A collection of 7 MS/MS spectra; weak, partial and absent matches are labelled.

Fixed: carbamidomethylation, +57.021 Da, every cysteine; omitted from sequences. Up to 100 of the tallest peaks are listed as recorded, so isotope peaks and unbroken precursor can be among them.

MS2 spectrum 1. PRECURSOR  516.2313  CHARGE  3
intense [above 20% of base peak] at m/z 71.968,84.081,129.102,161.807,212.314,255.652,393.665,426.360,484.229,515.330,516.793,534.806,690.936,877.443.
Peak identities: 129.102 -> y1-H2O | 84.081 -> imm. K-NH3
Assignment: KDEQYRCAMM(ox)AK (0.30); KDEQYRCAM(ox)MAK (0.15); none of these (0.55)

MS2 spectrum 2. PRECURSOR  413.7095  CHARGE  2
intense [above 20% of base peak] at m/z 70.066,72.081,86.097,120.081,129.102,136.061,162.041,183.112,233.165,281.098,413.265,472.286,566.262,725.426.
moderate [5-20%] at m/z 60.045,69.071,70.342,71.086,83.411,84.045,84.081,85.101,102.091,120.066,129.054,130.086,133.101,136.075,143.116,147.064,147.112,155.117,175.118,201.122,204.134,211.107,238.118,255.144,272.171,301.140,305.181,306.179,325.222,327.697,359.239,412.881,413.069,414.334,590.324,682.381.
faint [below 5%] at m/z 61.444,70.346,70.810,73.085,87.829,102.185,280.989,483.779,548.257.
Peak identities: no assignments
Assignment: none found

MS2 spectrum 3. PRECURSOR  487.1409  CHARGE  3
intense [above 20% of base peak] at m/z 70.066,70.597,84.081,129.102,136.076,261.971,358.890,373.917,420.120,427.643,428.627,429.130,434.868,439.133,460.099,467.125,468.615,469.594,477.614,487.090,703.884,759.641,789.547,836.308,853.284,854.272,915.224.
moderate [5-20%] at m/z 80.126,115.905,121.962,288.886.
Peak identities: no assignments
Assignment: unknown

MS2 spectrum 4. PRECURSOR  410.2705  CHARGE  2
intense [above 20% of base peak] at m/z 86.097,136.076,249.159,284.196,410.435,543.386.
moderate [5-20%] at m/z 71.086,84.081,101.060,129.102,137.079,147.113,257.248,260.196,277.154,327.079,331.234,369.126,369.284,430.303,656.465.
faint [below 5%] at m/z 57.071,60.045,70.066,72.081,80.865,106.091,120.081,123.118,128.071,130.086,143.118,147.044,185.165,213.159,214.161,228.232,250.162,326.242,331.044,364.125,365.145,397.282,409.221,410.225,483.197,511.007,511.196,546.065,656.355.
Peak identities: 147.113 -> y1 +K | 260.196 -> y2 +L | 331.234 -> y3 +A | 430.303 -> y4 +V | 543.386 -> y5 +L | 656.465 -> y6 +L | 277.154 -> b2 +YL | 129.102 -> y1-H2O | 130.086 -> y1-NH3 | 249.159 -> a2 | 185.165 -> int. LV-CO | 213.159 -> int. LV | 284.196 -> int. LVA | 326.242 -> int. LLV | 397.282 -> int. LLVA | 72.081 -> imm. V | 84.081 -> imm. K-NH3 | 86.097 -> imm. L/I | 136.076 -> imm. Y | 137.079 -> imm. Y 13C | 214.161 -> int. LV 13C | 250.162 -> a2 13C
Assignment: YLLVALK (0.98)
PTMs: none; Chemical formula: C41H70N8O9; Intensity explained: 70%

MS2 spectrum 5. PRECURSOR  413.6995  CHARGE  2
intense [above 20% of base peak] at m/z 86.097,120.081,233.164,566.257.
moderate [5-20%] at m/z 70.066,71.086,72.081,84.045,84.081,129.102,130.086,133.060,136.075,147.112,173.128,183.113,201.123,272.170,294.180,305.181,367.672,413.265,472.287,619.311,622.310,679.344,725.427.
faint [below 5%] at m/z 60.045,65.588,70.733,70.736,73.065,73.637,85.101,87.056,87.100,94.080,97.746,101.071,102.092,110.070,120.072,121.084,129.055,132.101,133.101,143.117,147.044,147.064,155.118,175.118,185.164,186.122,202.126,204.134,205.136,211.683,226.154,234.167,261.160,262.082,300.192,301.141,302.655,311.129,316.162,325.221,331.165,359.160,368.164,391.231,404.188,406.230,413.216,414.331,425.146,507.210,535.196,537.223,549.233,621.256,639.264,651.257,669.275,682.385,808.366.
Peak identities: no assignments
Assignment: none found

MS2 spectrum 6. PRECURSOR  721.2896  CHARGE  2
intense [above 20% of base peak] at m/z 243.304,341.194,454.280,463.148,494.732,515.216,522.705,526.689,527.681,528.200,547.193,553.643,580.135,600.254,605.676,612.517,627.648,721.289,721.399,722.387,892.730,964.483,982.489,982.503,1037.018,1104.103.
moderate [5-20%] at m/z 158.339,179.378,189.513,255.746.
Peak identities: no assignments
Assignment: no peptide assigned

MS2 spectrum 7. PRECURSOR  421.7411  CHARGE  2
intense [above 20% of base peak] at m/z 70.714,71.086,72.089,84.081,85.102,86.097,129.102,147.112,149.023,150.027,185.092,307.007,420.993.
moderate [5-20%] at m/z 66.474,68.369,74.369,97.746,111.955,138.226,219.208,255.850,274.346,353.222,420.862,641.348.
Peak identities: no assignments
Assignment: no reliable match

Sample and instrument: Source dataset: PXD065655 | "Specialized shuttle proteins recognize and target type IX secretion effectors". This one is from Flavobacterium johnsoniae. The peptides come from proteins digested with trypsin. Spectrometer: Q Exactive Plus. These are deconvoluted peaks, so an ion of higher charge, the precursor included, can appear at its 1+ m/z.